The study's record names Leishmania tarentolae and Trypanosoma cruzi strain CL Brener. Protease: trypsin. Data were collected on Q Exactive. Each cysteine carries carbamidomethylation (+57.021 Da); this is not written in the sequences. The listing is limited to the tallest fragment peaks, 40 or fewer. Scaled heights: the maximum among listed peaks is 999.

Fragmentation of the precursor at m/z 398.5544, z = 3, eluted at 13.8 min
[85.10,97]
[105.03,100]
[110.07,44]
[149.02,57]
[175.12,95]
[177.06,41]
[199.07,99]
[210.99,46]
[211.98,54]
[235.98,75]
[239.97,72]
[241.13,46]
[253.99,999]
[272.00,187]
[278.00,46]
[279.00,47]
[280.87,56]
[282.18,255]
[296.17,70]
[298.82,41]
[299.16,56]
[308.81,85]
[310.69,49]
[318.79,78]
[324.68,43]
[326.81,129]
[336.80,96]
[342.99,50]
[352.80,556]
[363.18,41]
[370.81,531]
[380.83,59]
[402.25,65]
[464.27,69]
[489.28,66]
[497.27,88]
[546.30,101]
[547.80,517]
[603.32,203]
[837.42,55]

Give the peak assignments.
ion	m/z
y1	175.12
y4	402.25
y5	489.28
y6	546.30
y7	603.32
y9	837.42
y10²⁺	497.27
y11²⁺	547.80
b5²⁺	296.17
b6²⁺	324.68
imm H	110.07

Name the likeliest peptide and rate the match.
1. VTRPHGGSGAVR - 0.99

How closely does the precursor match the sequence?
Error in ppm: -0.9 (calculated m/z 398.5548).

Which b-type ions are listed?
b5 and b6.

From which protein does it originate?
Ribosomal protein L35A, putative (Tc00.1047053506559.470, Q4E581, Trypanosoma cruzi), residues 112 to 123.

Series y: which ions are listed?
y1, y4, y5, y6, y7, y9, y10 and y11.